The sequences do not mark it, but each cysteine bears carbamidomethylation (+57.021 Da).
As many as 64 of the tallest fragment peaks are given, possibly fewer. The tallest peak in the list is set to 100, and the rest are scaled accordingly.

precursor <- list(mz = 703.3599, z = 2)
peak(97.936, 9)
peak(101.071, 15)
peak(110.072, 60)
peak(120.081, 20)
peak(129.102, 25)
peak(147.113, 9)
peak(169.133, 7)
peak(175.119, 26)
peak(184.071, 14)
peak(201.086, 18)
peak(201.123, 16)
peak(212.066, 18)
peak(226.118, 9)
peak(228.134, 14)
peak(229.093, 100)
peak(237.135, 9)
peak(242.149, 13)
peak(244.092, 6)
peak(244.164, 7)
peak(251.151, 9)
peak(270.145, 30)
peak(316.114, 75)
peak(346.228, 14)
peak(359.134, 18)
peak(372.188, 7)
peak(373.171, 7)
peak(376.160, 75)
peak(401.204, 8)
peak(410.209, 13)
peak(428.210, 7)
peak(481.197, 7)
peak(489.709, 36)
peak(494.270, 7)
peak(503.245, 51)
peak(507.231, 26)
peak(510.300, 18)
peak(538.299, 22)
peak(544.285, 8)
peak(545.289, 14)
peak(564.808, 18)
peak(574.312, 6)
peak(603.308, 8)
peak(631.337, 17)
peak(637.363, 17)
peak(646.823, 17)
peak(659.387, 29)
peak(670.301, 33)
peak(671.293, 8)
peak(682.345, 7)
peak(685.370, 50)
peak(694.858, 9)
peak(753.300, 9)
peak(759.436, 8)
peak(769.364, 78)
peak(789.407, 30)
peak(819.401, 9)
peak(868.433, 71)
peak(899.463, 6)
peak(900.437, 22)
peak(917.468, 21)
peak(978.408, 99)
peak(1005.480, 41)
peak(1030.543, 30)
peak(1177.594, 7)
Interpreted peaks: y1 +K (147.11) | y5 (574.31) | y6 +G (631.34) | y8 +SA (789.41) | y9 +Q (917.47) | y10 +I (1030.54) | b2 +NN (229.09) | b3 +F (376.16) | y1-H2O (129.10) | y3-H2O (372.19) | y3-NH3 (373.17) | y9-H2O (899.46) | y9-NH3 (900.44) | b2-NH3 (212.07) | b3-NH3 (359.13) | internal GAI (242.15) | internal AIQD (428.21) | immonium Q (101.07) | immonium F (120.08)
Leading candidate: NNFIQSAGAIQDK
Confidence in the match: firm
Modifications: none; Formula: C60H96N18O21; Theoretical neutral mass: 1404.6997 Da; Precursor mass error: +3.9 ppm; Bond coverage: 7 of 12; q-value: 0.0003; Order not fixed by the main ion series: S6-A7, A9-D12

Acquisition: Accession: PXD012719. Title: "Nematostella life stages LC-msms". Species: Nematostella vectensis. The digest was prepared with trypsin. Mass spectrometer: Q Exactive. Fragmentation method: HCD.